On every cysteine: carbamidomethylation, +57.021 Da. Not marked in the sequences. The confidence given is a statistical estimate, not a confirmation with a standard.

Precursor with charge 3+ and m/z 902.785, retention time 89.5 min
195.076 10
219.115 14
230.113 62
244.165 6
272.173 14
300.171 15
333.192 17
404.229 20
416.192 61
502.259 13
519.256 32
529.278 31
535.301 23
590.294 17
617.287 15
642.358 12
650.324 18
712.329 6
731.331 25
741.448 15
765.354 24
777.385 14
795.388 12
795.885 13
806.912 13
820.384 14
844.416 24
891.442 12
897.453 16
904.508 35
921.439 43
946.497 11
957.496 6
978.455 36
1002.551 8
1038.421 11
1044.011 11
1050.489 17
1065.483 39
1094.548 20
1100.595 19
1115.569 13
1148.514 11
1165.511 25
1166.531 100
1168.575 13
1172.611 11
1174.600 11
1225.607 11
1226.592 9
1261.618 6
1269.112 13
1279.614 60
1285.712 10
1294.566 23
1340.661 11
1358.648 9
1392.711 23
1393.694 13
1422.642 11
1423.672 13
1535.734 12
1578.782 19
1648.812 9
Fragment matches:
y4 535.301
y5 +D 650.324
y6 +D 765.354
y8 +GV 921.439
y9 +E 1050.489
y10 +D 1165.511
y11 +E 1294.566
y12 +K 1422.642
y13 +L 1535.734
y14 +L 1648.812
y18 2+ 1044.011
y19 2+ +T 1094.548
b5 519.256
Match: GLSNFTSTHLLLKEDEGVDDVNFR (prob. 0.99)
Matched intensity: 21% | Cleavages seen: 12 of 23 | Source protein: Methyl-CpG-binding domain protein 4 (MBD4, O95243) | Organism: Homo sapiens | Measured neutral mass: 2705.333 Da

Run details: The sample was obtained from Homo sapiens. The sample: strain: SNU175. Digestion was done with trypsin. Frag. method: HCD.